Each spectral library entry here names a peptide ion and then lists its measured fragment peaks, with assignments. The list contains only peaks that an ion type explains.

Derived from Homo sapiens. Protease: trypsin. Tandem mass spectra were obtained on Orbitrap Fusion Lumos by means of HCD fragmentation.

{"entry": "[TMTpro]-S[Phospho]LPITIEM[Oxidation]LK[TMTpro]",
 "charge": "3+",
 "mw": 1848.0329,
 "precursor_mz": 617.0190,
 "moz": [187.144, 215.139, 259.074, 277.085, 305.214, 451.319, 487.319, 564.403, 585.296, 647.440, 697.455, 711.438, 776.482, 795.432, 798.503, 822.471, 840.480, 878.468, 896.479],
 "rel_int": [155, 104, 129, 95, 82, 999, 667, 575, 190, 206, 231, 269, 215, 271, 134, 80, 238, 645, 116],
 "ion": ["int(IT-CO)", "int(IT)", "int(EM[Oxidation]-H2O)", "int(EM[Oxidation])", "intact tag", "y1", "b2-H3PO4", "y2", "b2", "y3-CH4SO", "b4-H3PO4", "y3", "y4-CH4SO", "b4", "b5-H3PO4", "y4-H2O", "y4", "b5-H2O", "b5"]}
Confidence: 0.99